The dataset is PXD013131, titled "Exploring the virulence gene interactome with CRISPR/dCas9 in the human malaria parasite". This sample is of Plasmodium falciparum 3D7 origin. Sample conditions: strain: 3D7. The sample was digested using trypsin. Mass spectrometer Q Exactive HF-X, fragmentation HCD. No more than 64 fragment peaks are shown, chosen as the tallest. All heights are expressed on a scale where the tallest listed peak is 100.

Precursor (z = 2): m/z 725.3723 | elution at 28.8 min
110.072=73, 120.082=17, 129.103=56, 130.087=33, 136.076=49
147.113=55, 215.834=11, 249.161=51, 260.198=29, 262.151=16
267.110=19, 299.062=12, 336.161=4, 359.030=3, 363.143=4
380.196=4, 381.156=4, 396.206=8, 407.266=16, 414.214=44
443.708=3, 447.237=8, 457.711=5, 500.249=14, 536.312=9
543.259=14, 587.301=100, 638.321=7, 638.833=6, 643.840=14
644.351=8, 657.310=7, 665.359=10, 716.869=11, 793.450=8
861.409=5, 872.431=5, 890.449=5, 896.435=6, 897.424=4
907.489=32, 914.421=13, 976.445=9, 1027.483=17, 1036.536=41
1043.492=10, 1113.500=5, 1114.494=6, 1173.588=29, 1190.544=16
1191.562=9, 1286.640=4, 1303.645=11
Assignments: 147.113 is y1; 260.198 is y2; 407.266 is y3; 536.312 is y4; 665.359 is y5; 793.450 is y6; 907.489 is y7; 1036.536 is y8; 1173.588 is y9; 587.301 is y9 2+; 643.840 is y10 2+; 414.214 is b3; 543.259 is b4; 657.310 is b5; 1043.492 is b8; 1190.544 is b9; 1303.645 is b10; 129.103 is y1-H2O; 130.087 is y1-NH3; 890.449 is y7-NH3; 396.206 is b3-H2O; 896.435 is b7-H2O; 897.424 is b7-NH3; 249.161 is a2; 716.869 is prec-NH3 2+; 267.110 is int HE; 363.143 is int HEN-H2O; 380.196 is int LHE; 381.156 is int HEN; 110.072 is Imm-H; 120.082 is Imm-F; 136.076 is Imm-Y
Peptide call: YLHENKEEFLK
Certainty: 0.99
Modified residues: none | Formula: C67H100N16O20 | Precursor mass error: +0.0 ppm | Species: Plasmodium falciparum | Residues whose order the peaks leave open: none